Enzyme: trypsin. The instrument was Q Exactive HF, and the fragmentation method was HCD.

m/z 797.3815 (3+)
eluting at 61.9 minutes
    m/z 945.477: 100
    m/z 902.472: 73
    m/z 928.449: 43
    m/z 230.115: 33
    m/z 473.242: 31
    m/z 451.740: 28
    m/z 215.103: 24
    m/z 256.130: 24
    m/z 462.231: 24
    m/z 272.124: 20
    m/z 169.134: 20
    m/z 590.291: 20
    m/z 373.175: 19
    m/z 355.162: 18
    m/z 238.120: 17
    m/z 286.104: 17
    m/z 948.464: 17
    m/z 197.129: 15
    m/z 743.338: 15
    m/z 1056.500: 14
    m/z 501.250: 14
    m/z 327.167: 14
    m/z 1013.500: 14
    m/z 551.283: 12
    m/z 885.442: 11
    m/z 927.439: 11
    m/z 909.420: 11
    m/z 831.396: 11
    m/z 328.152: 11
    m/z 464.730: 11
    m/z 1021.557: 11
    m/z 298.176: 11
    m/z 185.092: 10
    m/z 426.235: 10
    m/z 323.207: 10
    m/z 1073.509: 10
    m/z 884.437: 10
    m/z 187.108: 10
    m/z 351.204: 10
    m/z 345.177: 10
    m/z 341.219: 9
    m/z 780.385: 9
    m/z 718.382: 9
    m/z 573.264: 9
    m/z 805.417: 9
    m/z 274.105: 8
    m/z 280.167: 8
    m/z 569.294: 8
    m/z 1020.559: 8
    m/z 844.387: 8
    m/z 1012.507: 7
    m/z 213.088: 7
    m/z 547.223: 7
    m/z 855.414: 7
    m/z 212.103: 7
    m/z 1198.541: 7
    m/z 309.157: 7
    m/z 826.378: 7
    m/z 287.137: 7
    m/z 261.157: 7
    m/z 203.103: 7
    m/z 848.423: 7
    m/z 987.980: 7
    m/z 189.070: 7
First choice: VDGTPVTQGMETTQPSK(carb)QSNNK
Match confidence: 0.40
Annotation: 169.134 = internal PV-CO, 185.092 = internal PS, 187.108 = a2, 189.070 = internal GM, 197.129 = internal PV, 203.103 = internal TT, 212.103 = internal TQ-H2O, 215.103 = b2, 230.115 = internal TQ, 238.120 = internal GTP-H2O, 256.130 = internal GTP, 261.157 = y2, 272.124 = b3, 274.105 = internal DGT, 280.167 = internal TPV-H2O, 287.137 = y5-NH3++, 298.176 = internal TPV, 309.157 = internal TQP-H2O, 327.167 = internal TQP, 345.177 = a4, 355.162 = b4-H2O, 373.175 = b4, 426.235 = internal PVTQ, 462.231 = y4, 464.730 = y8-NH3++, 473.242 = y8++, 551.283 = b6-H2O, 569.294 = b6, 573.264 = y5-NH3, 590.291 = y5, 780.385 = b8-H2O, 831.396 = y7-NH3, 848.423 = y7, 855.414 = b9, 928.449 = y8-NH3, 945.477 = y8, 1056.500 = y9-NH3, 1198.541 = b12-H2O